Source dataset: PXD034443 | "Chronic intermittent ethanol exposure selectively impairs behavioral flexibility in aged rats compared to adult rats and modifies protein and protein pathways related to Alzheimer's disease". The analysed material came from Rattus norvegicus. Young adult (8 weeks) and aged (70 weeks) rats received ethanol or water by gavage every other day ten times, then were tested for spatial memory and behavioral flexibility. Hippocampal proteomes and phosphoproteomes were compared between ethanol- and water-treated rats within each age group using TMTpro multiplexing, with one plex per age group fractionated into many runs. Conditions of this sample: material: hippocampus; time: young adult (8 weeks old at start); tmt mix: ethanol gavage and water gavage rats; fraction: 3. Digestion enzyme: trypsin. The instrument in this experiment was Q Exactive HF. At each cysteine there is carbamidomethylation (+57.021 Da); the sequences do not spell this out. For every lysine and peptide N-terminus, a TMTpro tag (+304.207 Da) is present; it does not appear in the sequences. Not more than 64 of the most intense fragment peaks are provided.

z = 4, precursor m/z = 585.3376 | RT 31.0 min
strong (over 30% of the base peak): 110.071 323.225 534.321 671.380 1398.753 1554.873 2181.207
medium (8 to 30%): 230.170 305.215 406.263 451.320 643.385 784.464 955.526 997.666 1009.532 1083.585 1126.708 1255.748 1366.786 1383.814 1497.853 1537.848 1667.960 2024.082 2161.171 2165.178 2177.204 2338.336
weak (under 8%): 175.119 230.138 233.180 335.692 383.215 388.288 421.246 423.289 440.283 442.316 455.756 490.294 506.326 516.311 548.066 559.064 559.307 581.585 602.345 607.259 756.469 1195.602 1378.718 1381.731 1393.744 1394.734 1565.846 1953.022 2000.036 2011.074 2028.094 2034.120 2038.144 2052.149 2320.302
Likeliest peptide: TQHIGNQEENKK (confidence 0.99)
Formula: C82[13C]21H171N23[15N]6O31
Calculated mass: 2337.3222 Da
Precursor mass error: -0.4 ppm
Explained intensity: 66%
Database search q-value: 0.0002
Observed mass: 2337.321 Da
Order taken from the database: none
Identified fragments: 671.380 is b3 | 534.321 is b2 | 110.071 is imm(H) | 1554.873 is y8 | 643.385 is a3 | 1255.748 is y5 | 2338.336 is precursor | 1537.848 is y8-NH3 | 451.320 is y1 | 1126.708 is y4 | 1667.960 is y9 | 784.464 is b4 | 1383.814 is y6 | 997.666 is y3 | 406.263 is b1 | 305.215 is whole tag | 1497.853 is y7 | 955.526 is b6 | 1366.786 is y6-NH3 | 1083.585 is b7 | 756.469 is a4 | 516.311 is b2-H2O | 421.246 is b5²⁺ | 1195.602 is b8-NH3 | 602.345 is y10³⁺ | 506.326 is a2 | 442.316 is y2²⁺